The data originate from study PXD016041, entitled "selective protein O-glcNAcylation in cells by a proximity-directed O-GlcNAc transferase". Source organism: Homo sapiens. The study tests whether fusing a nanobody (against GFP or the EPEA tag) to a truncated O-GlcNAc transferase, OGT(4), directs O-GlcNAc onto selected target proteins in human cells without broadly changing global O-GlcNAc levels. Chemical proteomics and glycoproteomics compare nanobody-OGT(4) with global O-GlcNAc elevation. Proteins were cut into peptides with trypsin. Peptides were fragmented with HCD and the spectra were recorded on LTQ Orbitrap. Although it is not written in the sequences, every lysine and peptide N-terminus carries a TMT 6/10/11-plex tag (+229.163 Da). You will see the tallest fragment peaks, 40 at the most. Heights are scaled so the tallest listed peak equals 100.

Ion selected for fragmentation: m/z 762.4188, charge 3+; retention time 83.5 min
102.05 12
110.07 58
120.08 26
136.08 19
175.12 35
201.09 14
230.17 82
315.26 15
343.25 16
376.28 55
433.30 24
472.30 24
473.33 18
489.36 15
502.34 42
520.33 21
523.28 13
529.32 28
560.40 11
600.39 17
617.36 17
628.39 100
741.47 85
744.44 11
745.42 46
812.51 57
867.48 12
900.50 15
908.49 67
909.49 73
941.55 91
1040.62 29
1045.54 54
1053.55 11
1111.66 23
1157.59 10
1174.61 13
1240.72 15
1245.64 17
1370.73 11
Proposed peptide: LEGVLAEVAQ[Deamidated]HYQDTLIR (confidence 0.65); or LEGVLAEVAQHYQDTLIR selected as M+1 (confidence 0.25)
Either deamidation, or the instrument picked a heavier isotope.
Assignments under the best match: imm E 102.05; imm H 110.07; imm Y 136.08; y_1+ 175.12; int(AE) 201.09; tag ion 230.17; a_1+ 315.26; b_1+ 343.25; b_2+ 472.30; y_4+ 502.34; y_8++ 523.28; b_3+ 529.32; a_4+ 600.39; y_5+ 617.36; b_4+ 628.39; b_5+ 741.47; y_6+ 745.42; b_6+ 812.51; y_7+ 908.49; y_7+ iso1 909.49; b_7+ 941.55; b_8+ 1040.62; y_8+ 1045.54; b_9+ 1111.66